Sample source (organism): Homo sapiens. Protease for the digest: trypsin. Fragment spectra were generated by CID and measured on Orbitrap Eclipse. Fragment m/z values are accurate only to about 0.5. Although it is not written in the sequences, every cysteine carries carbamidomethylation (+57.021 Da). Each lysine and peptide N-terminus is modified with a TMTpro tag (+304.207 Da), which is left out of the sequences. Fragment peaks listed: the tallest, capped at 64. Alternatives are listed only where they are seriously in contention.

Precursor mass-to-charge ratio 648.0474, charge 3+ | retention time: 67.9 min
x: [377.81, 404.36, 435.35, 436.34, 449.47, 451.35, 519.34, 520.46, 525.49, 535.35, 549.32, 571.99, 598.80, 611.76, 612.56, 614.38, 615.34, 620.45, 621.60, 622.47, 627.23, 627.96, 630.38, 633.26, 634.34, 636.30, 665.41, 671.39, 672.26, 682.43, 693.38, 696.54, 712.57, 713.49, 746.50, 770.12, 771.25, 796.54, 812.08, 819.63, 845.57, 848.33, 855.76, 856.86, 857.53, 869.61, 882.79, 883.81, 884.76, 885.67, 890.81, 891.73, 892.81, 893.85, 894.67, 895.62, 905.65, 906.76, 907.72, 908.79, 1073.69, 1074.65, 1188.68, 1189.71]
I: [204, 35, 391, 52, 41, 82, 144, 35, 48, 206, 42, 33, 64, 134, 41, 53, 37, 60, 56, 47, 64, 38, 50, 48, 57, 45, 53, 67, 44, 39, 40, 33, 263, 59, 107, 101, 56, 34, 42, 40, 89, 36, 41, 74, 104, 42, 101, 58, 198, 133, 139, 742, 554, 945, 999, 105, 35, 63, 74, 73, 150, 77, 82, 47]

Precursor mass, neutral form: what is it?
Evaluating 3 × (m/z − 1.00728) gives 1941.120 Da.

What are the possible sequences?
VDNLVLDDFKR (99%)

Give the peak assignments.
y4++ = 435.35; y9++ = 712.57; y3++ = 377.81; b10++ = 884.76; b7+ = 1073.69; b2+ = 519.34; b4+ = 746.50; y10++ = 770.12; b5+ = 845.57; b8+ = 1188.68; b7+ 13C = 1074.65; b8+ 13C = 1189.71; y6++ = 549.32; y4+ = 869.61; b2+ 13C = 520.46; b1+ = 404.36